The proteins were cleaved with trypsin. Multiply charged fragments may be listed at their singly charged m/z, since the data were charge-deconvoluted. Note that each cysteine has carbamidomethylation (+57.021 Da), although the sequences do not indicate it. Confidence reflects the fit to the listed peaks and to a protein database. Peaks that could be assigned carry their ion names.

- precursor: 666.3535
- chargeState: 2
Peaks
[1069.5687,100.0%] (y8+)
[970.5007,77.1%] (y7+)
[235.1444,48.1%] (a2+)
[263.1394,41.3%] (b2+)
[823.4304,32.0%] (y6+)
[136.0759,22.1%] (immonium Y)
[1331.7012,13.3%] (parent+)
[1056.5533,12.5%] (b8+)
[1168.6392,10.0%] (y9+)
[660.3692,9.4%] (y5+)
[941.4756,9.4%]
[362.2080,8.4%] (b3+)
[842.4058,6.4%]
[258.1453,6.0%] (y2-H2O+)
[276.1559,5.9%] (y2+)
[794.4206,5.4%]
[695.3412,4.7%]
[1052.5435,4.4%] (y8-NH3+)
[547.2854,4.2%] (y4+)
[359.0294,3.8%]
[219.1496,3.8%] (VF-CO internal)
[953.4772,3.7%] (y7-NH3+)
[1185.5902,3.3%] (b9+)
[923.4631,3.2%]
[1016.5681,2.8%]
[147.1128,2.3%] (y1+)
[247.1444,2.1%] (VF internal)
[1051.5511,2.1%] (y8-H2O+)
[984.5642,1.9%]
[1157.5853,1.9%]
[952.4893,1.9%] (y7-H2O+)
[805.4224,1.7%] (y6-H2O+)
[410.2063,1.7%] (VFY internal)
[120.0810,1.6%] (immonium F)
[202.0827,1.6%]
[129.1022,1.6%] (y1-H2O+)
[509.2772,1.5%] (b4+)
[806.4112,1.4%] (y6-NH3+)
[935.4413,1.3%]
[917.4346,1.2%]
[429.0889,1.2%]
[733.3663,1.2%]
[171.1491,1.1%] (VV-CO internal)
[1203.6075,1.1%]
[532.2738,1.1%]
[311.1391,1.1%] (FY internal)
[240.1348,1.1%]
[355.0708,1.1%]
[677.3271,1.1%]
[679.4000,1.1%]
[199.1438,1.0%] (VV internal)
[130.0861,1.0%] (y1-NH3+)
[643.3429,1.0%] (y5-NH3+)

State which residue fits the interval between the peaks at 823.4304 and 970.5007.
The two peaks differ by 147.0703; this matches phenylalanine (F), residue mass 147.0684.

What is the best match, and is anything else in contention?
YVVFYIRDEK (prob. 0.99)

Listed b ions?
b2, b3, b4, b8 and b9.

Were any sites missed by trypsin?
1 in total, after R7.

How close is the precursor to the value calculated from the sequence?
Using the theoretical m/z of 666.3533, one obtains an error of +0.2 ppm.